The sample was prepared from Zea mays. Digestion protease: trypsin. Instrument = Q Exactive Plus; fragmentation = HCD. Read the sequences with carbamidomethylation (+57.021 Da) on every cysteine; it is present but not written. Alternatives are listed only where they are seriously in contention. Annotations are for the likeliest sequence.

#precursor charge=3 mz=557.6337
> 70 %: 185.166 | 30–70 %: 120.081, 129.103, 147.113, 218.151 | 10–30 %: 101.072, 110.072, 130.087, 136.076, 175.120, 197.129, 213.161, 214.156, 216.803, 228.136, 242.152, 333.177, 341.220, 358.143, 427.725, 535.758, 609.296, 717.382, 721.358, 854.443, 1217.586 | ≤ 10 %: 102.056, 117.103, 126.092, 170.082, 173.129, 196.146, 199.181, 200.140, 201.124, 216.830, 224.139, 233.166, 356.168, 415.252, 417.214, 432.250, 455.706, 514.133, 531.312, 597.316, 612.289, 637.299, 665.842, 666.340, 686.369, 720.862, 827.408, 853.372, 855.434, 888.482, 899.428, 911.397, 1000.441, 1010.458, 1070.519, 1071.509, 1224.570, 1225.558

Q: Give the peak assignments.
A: 101.072 (Imm-Q), 102.056 (Imm-E), 110.072 (Imm-H), 120.081 (Imm-F), 129.103 (y1-H2O), 130.087 (y1-NH3), 147.113 (y1), 185.166 (a2), 200.140 (y2-H2O), 201.124 (y2-NH3), 213.161 (b2), 214.156 (internal-QL-CO), 218.151 (y2), 228.136 (internal-VQ), 242.152 (internal-QL), 333.177 (y3), 341.220 (b3), 427.725 (y8^2), 432.250 (y4), 531.312 (y5), 535.758 (y10^2), 609.296 (y11^2), 665.842 (y12^2), 666.340 (y12^2 isotope), 717.382 (y7), 720.862 (y13-H2O^2), 721.358 (y13-NH3^2), 854.443 (y8), 855.434 (y8 isotope), 1070.519 (y10), 1071.509 (y10 isotope), 1217.586 (y11)

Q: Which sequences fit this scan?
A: LVQLFSEHGEVVDAK (99%)